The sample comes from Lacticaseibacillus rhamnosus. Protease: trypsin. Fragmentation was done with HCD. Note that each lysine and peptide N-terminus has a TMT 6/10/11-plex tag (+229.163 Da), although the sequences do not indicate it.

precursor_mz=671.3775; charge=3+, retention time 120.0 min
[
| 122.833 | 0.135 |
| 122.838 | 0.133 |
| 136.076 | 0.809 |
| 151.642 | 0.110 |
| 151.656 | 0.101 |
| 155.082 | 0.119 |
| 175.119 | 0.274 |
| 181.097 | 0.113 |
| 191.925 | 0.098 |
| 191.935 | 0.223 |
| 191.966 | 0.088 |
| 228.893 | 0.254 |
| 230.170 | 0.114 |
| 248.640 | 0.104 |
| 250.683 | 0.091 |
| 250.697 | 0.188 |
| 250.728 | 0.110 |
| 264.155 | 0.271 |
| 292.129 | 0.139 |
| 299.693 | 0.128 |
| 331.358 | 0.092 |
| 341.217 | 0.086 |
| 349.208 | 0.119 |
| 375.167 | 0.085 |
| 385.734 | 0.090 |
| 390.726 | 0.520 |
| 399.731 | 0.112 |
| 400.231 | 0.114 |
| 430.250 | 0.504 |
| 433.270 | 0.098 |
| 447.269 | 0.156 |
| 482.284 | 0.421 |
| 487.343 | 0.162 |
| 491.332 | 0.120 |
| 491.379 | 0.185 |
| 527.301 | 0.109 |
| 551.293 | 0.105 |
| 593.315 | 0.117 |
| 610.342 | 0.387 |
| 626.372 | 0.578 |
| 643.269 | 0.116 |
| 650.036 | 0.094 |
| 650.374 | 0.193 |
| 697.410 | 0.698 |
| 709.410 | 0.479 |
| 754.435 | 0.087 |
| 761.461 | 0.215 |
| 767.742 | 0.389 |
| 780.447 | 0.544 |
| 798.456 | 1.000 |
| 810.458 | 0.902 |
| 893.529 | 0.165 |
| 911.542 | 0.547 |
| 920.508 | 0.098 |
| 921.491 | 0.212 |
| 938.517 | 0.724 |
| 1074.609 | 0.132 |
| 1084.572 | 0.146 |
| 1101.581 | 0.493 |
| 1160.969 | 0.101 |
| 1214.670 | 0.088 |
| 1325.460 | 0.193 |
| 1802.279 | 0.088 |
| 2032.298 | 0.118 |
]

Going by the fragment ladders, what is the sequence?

The precursor at m/z 671.3775, charge 3+, has a neutral mass of 2011.111 Da.

Take water plus a proton (19.018) as the start and read the y series from the C-terminus:
y1 175.119: +156.101 = R
y? 482.284: +307.165 = unidentified residues
y? 610.342: +128.058 = Q
y? 709.410: +99.068 = V
y? 810.458: +101.048 = T
y? 938.517: +128.059 = Q
y? 1101.581: +163.064 = Y
y? 1214.670: +113.089 = L/I
From the last y ion to the whole peptide (MH+): 797.45 = unidentified residues

Start at 1.007 (a proton) and follow the b series from the N-terminus:
b2 430.250: +429.243 = possibly A + E, or C + P, after taking off the terminal +229.16
b3 527.301: +97.051 = P
b4 626.372: +99.071 = V
b5 697.410: +71.038 = A
b6 798.456: +101.046 = T
b7 911.542: +113.086 = L/I
b8 1074.609: +163.067 = Y

Putting the steps together: <429.243>PVATLYQTVQ<307.165>R. This is not a full sequence. Leu and Ile weigh the same, so both are written L.

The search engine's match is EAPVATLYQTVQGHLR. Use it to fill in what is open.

- (tmt)-EA: calculated 429.243, observed 429.243
- GHL: calculated 307.164, observed 307.165
Whole peptide: calculated 2011.105 Da, measured 2011.111.

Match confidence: confident, 99%
Fragment ions: 136.08 (immonium Y), 175.12 (y1+), 230.17 (whole tag), 292.13 (int YQ), 430.25 (b2+), 482.28 (y4+), 527.30 (b3+), 551.29 (y9++), 593.32 (y5-NH3+), 610.34 (y5+), 626.37 (b4+), 697.41 (b5+), 709.41 (y6+), 780.45 (b6-H2O+), 798.46 (b6+), 810.46 (y7+), 893.53 (b7-H2O+), 911.54 (b7+), 920.51 (y8-H2O+), 921.49 (y8-NH3+), 938.52 (y8+), 1074.61 (b8+), 1101.58 (y9+), 1214.67 (y10+)